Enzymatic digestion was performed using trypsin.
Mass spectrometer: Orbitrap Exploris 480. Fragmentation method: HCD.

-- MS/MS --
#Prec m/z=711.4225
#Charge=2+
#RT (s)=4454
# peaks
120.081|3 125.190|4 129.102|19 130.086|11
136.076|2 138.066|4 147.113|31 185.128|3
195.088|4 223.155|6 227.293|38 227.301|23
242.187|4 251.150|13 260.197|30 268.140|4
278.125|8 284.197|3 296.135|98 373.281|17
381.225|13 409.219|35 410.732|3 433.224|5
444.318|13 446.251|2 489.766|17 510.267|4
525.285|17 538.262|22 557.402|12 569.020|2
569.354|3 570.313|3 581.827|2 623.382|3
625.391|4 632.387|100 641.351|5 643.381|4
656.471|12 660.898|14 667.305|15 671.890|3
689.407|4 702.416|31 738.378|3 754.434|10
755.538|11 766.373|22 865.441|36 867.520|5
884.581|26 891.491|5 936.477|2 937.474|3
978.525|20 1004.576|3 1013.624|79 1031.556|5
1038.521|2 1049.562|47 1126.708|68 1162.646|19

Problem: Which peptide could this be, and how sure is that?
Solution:
- TGHLEEVVLALLK: 99%

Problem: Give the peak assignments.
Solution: {"y1-H2O": 129.102, "y1-NH3": 130.086, "y1": 147.113, "internal LA": 185.128, "internal GH": 195.088, "internal HL-CO": 223.155, "y2-H2O": 242.187, "internal HL": 251.150, "y2": 260.197, "a3": 268.140, "b3-H2O": 278.125, "internal VLA": 284.197, "b3": 296.135, "y3": 373.281, "a4": 381.225, "b4": 409.219, "b8^2": 433.224, "y4": 444.318, "b9^2": 489.766, "a5": 510.267, "b10^2": 525.285, "b5": 538.262, "y5": 557.402, "b11^2": 581.827, "y11-H2O^2": 623.382, "y11^2": 632.387, "y6": 656.471, "y12^2": 660.898, "b6": 667.305, "precursor-H2O^2": 702.416, "a7": 738.378, "y7": 755.538, "b7": 766.373, "b8": 865.441, "y8": 884.581, "b9": 978.525, "y9": 1013.624, "b10-H2O": 1031.556, "b10": 1049.562, "y10": 1126.708, "b11": 1162.646}